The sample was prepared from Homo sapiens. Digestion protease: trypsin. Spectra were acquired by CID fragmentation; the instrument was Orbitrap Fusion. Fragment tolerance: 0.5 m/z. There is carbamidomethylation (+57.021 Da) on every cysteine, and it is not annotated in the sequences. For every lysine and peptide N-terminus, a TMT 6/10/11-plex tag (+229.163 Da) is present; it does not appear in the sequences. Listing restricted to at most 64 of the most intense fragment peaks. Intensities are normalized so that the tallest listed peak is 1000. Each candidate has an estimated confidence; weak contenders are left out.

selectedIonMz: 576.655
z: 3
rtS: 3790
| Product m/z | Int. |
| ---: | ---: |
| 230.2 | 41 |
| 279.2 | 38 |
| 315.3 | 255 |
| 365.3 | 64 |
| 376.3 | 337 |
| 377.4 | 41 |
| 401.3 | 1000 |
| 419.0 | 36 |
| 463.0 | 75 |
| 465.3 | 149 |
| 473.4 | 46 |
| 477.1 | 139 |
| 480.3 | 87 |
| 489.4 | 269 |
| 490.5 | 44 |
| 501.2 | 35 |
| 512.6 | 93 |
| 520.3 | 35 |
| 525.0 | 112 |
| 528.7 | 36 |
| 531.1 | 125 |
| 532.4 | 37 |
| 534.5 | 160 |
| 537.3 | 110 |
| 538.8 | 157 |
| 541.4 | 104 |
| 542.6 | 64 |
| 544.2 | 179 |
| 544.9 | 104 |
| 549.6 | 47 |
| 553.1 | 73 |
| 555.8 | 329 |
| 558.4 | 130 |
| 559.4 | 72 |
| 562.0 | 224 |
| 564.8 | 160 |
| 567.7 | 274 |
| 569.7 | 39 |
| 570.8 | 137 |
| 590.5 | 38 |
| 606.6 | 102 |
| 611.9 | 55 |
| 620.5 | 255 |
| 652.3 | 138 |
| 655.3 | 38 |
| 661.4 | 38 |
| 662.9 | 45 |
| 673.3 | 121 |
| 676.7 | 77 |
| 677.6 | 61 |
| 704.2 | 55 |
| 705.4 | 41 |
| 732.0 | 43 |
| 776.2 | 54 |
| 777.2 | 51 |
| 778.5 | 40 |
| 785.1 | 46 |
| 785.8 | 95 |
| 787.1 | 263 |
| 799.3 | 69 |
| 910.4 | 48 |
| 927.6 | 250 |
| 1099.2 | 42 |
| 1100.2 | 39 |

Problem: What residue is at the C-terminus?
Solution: Lysine, written K.

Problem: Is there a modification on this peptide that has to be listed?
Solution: No reportable modification.

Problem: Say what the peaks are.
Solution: y1 at 376.3 | y2 at 489.4 | y3 at 652.3 | y5 at 927.6 | b3²⁺ at 315.3 | b5²⁺ at 401.3 | b6²⁺ at 465.3 | b7²⁺ at 538.8 | b8²⁺ at 620.5 | y7-H2O²⁺ at 541.4 | precursor-H2O³⁺ at 570.8 | y1+i at 377.4 | y2+i at 490.5

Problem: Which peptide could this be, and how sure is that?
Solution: RQDGDQFYIK (99%)

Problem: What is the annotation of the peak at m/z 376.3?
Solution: The peak at m/z 376.3 belongs to y1, i.e. the last residue (K), charge 1+.

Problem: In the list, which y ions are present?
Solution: y1, y2, y3 and y5.